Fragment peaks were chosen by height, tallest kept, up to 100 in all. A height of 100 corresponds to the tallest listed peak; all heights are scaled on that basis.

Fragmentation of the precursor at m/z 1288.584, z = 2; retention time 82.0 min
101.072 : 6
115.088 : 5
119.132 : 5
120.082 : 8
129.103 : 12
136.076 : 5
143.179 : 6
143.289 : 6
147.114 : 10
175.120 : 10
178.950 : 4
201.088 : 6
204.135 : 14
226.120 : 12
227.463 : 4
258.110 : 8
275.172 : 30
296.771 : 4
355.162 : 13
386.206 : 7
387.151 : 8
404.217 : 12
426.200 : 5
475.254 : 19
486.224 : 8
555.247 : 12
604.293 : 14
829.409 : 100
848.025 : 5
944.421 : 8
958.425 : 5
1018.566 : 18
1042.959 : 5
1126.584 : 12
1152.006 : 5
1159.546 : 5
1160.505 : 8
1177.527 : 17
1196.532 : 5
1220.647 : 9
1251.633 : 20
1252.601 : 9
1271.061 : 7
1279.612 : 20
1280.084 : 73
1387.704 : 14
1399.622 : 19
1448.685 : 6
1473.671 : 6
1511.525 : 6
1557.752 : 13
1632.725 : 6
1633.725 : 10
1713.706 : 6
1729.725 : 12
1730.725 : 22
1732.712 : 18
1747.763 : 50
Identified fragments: 147.114 [y1+], 204.135 [y2+], 275.172 [y3+], 404.217 [y4+], 475.254 [y5+], 604.293 [y6+], 829.409 [y8+], 944.421 [y9+], 1399.622 [y13+], 258.110 [b2+], 387.151 [b3+], 486.224 [b4+], 1177.527 [b9+], 1632.725 [b13+], 1747.763 [b14+], 129.103 [y1-H2O+], 386.206 [y4-H2O+], 1160.505 [b9-NH3+], 1729.725 [b14-H2O+], 1730.725 [b14-NH3+], 1042.959 [b17-NH3++], 101.072 [a1+], 1280.084 [precursor-NH3++], 201.088 [internal EA], 226.120 [internal PQ], 355.162 [internal PQE], 426.200 [internal PQEA], 555.247 [internal PQEAE], 120.082 [immonium F], 1633.725 [b13+ 13C]
Peptide: QEEVFSWRDPTQEDPQEAEAGK
Match probability: 99%
Mods: none
Monoisotopic mass: 2575.1463 Da
Intensity explained: 69%
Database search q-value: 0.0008
Protein match: Succinate--CoA ligase [ADP-forming] subunit beta, mitochondrial (LSC2, A0A1D8PTB5)
Species: Candida albicans
Observed mass: 2575.153 Da
Order not fixed by the main ion series: Q1-E2, F5-D9, P10-E13, P15-Q16

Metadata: Sample source (organism): Candida albicans. The sample: material: isolated mitochondria; extract: FASP trypsin digest. Protein digestion was performed with trypsin. Fragment spectra were generated by HCD and measured on LTQ Orbitrap Elite.